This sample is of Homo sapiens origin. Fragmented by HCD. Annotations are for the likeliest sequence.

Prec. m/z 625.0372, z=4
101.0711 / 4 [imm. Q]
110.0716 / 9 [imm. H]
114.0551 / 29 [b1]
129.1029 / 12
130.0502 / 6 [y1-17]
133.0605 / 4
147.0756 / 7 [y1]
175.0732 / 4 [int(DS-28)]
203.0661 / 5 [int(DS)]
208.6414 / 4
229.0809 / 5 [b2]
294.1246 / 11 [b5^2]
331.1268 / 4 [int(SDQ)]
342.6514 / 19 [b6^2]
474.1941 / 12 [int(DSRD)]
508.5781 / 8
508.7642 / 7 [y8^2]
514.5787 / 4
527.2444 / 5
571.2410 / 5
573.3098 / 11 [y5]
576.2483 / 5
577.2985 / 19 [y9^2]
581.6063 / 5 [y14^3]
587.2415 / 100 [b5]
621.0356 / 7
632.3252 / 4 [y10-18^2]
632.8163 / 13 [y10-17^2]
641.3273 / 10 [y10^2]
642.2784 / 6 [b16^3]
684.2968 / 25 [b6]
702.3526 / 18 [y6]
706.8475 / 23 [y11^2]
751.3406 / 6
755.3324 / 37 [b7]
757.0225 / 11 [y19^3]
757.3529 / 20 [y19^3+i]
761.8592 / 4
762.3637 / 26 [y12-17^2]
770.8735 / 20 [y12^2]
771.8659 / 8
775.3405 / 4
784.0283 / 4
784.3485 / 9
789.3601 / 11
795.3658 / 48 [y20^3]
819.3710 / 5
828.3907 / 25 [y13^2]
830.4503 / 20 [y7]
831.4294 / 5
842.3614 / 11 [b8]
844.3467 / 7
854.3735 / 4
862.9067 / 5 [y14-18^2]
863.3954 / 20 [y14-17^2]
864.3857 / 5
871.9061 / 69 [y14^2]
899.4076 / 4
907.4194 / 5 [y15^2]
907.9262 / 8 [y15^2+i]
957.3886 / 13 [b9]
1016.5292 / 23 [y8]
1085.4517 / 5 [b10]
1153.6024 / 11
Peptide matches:
1. [Acetyl]-ADSRDPASDQMQHWKEQRAAQ, high, 99%
Modified residues: acetylation on the N-terminus
Calculated monoisotopic mass: 2496.1200 Da
Error: -0.1 ppm
Matched intensity: 84%
Backbone bonds with an ion: 15 of 20
Source protein: Catalase (CAT, P04040)
Order taken from the database: S3-D5, Q17-A20